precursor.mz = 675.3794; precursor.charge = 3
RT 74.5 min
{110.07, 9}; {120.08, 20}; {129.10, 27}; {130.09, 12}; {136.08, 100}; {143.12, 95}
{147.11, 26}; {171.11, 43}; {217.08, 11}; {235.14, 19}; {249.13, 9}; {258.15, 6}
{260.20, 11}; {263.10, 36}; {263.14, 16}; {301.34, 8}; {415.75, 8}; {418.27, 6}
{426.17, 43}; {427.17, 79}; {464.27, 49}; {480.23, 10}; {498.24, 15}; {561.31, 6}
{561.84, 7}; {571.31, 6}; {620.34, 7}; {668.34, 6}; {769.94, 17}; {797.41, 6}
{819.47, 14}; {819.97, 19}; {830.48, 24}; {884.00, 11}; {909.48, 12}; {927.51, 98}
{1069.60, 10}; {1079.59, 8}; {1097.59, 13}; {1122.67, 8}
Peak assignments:
| m/z | ion |
|---|---|
| 147.11 | y(1) +K |
| 260.20 | y(2) +I |
| 418.27 | y(4) +SA |
| 620.34 | y(6) +MA |
| 830.48 | y(8) +PI |
| 415.75 | y(8)^2+ |
| 464.27 | y(9)^2+ +P |
| 769.94 | y(15)^2+ |
| 819.47 | y(16)^2+ +V |
| 884.00 | y(17)^2+ +E |
| 927.51 | y(18)^2+ +S |
| 171.11 | b(2) +AV |
| 258.15 | b(3) +S |
| 1097.59 | b(11) |
| 129.10 | y(1)-18 |
| 130.09 | y(1)-17 |
| 1079.59 | b(11)-18 |
| 143.12 | a(2) |
| 1069.60 | a(11) |
| 217.08 | SE internal |
| 819.97 | y(16)^2+ isotope |
Best match: AVSEVVRPASTPPIMASAIK 99%
PTMs: none | Precursor error: +1.4 ppm | Bond coverage: 10 of 19 | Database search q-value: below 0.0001 | Organism: Mus musculus | Residues whose order the peaks leave open: A1-V2, V6-T11, P13-I14, M15-A16, S17-A18

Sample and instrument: Sample: Mus musculus. Sample details: strain: C57BL/10J; extract: SDS lysate, MED FASP LysC and trypsin digest. The digesting enzyme was trypsin. Instrument: Q Exactive HF (fragmentation by HCD).